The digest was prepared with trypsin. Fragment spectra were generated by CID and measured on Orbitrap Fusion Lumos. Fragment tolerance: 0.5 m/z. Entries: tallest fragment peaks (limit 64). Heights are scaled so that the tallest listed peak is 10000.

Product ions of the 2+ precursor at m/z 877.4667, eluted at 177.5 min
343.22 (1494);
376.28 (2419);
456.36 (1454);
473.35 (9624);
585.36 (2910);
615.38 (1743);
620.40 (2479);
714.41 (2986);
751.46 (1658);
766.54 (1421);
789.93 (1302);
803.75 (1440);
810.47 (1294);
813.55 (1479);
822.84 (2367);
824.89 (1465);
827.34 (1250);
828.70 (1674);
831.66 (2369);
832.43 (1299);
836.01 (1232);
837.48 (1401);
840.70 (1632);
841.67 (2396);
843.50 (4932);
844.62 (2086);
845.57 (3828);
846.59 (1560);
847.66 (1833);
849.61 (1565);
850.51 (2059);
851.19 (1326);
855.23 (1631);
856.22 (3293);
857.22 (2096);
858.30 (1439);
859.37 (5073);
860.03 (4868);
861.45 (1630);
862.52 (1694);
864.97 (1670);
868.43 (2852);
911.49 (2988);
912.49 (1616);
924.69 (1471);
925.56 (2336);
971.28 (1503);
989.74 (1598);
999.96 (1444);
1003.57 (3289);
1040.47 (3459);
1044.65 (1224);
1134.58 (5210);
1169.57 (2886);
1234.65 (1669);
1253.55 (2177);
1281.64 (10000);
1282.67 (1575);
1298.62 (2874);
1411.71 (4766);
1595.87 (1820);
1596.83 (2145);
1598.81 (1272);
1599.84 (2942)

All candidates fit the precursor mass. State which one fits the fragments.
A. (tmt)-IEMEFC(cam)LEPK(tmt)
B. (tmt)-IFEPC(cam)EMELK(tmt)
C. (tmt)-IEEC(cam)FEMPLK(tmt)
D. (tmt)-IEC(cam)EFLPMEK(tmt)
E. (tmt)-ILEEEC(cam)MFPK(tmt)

Which one? E, (tmt)-ILEEEC(cam)MFPK(tmt).

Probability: 0.99
Ion assignments: b1 = 343.22, y1 = 376.28, b2 = 456.36, y2 = 473.35, b3 = 585.36, y3 = 620.40, b4 = 714.41, y4 = 751.46, b5 = 843.50, b5 iso1 = 844.62, parent-H2O^2 = 868.43, y5 = 911.49, y5 iso1 = 912.49, b6 = 1003.57, y6 = 1040.47, b7 = 1134.58, y7 = 1169.57, b8 = 1281.64, b8 iso1 = 1282.67, y8 = 1298.62, y9 = 1411.71